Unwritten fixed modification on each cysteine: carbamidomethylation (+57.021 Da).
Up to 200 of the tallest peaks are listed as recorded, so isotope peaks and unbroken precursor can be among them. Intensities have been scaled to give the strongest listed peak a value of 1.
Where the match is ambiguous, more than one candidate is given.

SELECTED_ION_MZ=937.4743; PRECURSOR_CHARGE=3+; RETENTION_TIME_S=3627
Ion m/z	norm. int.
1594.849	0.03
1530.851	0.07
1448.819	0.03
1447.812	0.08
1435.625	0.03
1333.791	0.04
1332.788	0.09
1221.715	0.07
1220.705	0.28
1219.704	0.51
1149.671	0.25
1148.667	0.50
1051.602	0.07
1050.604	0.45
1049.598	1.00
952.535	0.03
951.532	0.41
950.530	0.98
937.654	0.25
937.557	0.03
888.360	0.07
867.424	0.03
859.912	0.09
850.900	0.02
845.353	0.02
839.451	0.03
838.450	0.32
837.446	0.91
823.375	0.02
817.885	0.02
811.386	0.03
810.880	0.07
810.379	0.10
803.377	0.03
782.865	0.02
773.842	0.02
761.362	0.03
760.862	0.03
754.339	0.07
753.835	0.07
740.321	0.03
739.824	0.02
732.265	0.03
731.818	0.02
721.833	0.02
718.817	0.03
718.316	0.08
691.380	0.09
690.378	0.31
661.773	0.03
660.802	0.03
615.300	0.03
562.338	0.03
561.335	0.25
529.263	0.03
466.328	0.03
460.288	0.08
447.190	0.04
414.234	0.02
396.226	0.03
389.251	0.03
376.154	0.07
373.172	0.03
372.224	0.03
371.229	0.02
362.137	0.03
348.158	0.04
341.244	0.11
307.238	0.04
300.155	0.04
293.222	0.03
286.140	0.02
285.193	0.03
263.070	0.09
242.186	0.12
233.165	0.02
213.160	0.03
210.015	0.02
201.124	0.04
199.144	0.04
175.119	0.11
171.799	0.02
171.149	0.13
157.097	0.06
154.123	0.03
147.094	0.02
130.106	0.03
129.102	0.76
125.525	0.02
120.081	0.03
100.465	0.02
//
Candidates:
- (carb)-IKEDEDDKTVM(ox)DLAVVLFETATLR | favoured
- IKEDEDDK(carb)TVM(ox)DLAVVLFETATLR | outside chance
Too few site-determining ions to place the modification firmly.
Precursor neutral mass: 2809.401 Da
Marked peaks (first sequence): imm. F = 120.081 | a1 = 129.102 | a1 isotope = 130.106 | b1 = 157.097 | int(VV-CO) = 171.149 | y1 = 175.119 | int(VV) = 199.144 | int(TV) = 201.124 | int(VL) = 213.160 | int(M(ox)D) = 263.070 | b2 = 285.193 | int(DLA) = 300.155 | int(TVM(ox)) = 348.158 | int(VM(ox)D) = 362.137 | y3-NH3 = 372.224 | int(KED) = 373.172 | int(M(ox)DL) = 376.154 | y3 = 389.251 | b3-H2O = 396.226 | b3 = 414.234 | int(M(ox)DLA) = 447.190 | y4 = 460.288 | b4 = 529.263 | y5 = 561.335 | y5 isotope = 562.338 | y6 = 690.378 | y6 isotope = 691.380 | b12++ = 739.824 | b12++ isotope = 740.321 | y7 = 837.446 | y7 isotope = 838.450 | y7 2nd isotope = 839.451 | b7 = 888.360 | y8 = 950.530 | y8 isotope = 951.532 | y8 2nd isotope = 952.535 | y9 = 1049.598 | y9 isotope = 1050.604 | y9 2nd isotope = 1051.602 | y10 = 1148.667 | y10 isotope = 1149.671 | y11 = 1219.704 | y11 isotope = 1220.705 | y11 2nd isotope = 1221.715 | y12 = 1332.788 | y12 isotope = 1333.791 | y13 = 1447.812 | y13 isotope = 1448.819 | y14-CH4SO = 1530.851 | y14 = 1594.849

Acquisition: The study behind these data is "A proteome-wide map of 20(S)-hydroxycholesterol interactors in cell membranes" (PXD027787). Origin (species): Mus musculus. A biotinylated, photoreactive chemoproteomics probe mimicking the osteogenic oxysterol 20(S)-hydroxycholesterol was used to map its protein interactors in membranes of living mouse fibroblasts. Probe pulldowns with competition by 20(S)-hydroxycholesterol and related sterols were quantified by TMT multiplexing or label-free analysis. The sample: strain: NIH3T3; material: cell lysate; extract: biotinylated 20(S)-hydroxycholesterol probe pulldown. Cleaved with trypsin. The fragmentation method was HCD.